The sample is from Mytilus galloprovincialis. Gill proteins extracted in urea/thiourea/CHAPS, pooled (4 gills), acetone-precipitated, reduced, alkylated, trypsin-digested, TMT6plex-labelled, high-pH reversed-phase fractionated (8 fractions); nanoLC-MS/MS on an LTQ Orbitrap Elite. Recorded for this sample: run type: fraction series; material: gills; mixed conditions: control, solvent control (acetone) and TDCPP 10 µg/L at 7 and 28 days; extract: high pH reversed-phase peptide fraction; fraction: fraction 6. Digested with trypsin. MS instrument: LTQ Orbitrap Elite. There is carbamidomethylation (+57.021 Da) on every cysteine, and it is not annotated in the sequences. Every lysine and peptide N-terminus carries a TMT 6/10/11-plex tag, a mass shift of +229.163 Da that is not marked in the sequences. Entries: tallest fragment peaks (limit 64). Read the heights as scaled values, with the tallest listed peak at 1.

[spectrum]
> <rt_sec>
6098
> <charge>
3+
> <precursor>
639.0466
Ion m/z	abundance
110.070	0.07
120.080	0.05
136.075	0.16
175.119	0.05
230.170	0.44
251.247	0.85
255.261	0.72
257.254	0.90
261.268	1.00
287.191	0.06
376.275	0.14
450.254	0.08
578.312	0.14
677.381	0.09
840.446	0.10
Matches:
#1 GYQVYLNDKK	very high, 99%
Chemical formula: C80[13C]12H146N17[15N]3O23; Theoretical neutral mass: 1914.1183 Da; Error: -0.2 ppm; Intensity explained: 25%; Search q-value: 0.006; From protein: Fibronectin type-III domain-containing protein (MGAL_10B018343, A0A8B6G0F8); Protein positions: 1280-1289; Neutral mass: 1914.118 Da; Order taken from the database: L6-K9
Peak annotations:
- Y immonium, 136.075
- tag ion, 230.170
- b1, 287.191
- y1, 376.275
- b2, 450.254
- b3, 578.312
- b4, 677.381
- b5, 840.446